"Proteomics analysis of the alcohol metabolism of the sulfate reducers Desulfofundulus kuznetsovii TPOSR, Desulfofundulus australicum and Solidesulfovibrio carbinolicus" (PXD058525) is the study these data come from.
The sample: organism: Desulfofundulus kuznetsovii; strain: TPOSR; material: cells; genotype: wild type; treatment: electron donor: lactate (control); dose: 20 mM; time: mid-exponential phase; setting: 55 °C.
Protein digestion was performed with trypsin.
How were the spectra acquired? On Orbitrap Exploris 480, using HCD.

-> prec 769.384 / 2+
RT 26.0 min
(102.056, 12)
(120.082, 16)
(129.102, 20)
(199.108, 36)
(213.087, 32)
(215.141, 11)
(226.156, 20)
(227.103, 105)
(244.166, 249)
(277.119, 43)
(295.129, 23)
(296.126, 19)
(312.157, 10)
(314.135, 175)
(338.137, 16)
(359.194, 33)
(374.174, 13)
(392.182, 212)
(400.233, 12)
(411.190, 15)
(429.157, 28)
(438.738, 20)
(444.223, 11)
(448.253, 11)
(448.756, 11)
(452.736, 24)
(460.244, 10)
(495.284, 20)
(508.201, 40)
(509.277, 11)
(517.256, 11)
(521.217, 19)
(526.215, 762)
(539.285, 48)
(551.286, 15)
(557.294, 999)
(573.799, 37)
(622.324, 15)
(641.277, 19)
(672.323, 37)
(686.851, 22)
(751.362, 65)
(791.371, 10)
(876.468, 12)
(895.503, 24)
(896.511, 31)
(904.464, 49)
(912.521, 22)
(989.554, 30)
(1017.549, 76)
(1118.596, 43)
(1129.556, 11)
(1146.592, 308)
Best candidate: RKDGNYGLIEPEF
Match probability: 0.99
Chemical formula: C69H104N18O22 | Share of listed intensity explained: 25% | Bonds covered: 6 of 12 | Precursor neutral mass: 1536.753 Da | Residues whose order the peaks leave open: R1-D3, G4-L8
Peak identities: 1146.592 = b10; 392.182 = y3; 1017.549 = b9; 904.464 = b8; 1118.596 = a10; 277.119 = y2-H2O; 573.799 = b10++; 989.554 = a9; 452.736 = b8++; 295.129 = y2; 686.851 = b12++; 120.082 = imm F; 622.324 = b11++; 374.174 = y3-H2O; 876.468 = a8; 102.056 = imm E; 400.233 = b3; 509.277 = b9++; 1129.556 = b10-NH3; 444.223 = b8-NH3++